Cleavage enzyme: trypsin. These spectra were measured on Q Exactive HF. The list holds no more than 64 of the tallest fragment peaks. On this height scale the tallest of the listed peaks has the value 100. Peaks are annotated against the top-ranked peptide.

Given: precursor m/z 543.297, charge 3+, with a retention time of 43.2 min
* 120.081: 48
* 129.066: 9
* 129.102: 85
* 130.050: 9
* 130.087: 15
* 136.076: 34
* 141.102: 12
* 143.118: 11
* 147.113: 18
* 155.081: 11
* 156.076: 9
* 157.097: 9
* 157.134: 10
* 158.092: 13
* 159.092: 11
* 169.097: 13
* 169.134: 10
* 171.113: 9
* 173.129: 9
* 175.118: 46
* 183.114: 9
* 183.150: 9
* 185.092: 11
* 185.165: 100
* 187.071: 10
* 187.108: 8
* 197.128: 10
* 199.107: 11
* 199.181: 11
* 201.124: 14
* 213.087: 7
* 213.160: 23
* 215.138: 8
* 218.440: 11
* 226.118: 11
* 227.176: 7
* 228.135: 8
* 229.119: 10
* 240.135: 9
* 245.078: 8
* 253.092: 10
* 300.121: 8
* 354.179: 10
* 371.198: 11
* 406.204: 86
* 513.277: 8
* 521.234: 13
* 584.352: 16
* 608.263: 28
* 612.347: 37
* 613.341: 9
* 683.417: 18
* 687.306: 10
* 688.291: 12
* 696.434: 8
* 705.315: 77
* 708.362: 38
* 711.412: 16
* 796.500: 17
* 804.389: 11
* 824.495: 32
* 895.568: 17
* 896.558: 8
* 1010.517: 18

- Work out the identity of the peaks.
  175.118 (y(1) +R), 406.204 (y(4) +GSS), 521.234 (y(5) +D), 608.263 (y(6) +S), 705.315 (y(7) +P), 804.389 (y(8) +V), 708.362 (y(13)++), 213.160 (b(2) +VI), 696.434 (b(6)), 824.495 (b(7) +Q), 158.092 (y(1)-NH3), 687.306 (y(7)-H2O), 688.291 (y(7)-NH3), 185.165 (a(2)), 796.500 (a(7)), 157.097 (int(PS-CO)), 169.134 (int(VP-CO)), 185.092 (int(PS)), 197.128 (int(VP)), 228.135 (int(QV)), 300.121 (int(PSD)), 513.277 (int(DRLQ))

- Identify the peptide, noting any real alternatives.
  VIVDRLQVPSDGSSR (99%)

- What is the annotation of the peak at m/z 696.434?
  The peak at m/z 696.434 belongs to b(6), i.e. the first 6 residues (VIVDRL), charge 1+.

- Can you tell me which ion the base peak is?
  Peak m/z 185.165 -> a(2): the first 2 residues (VI), charge 1+, minus CO.

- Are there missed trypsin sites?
  Yes; the enzyme missed 1, after R5.

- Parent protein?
  Methylenetetrahydrofolate reductase (IFM46972_07854, A0A8H3S147, Aspergillus udagawae), residues 381 to 395; the same sequence is also encoded elsewhere (other genes: 4).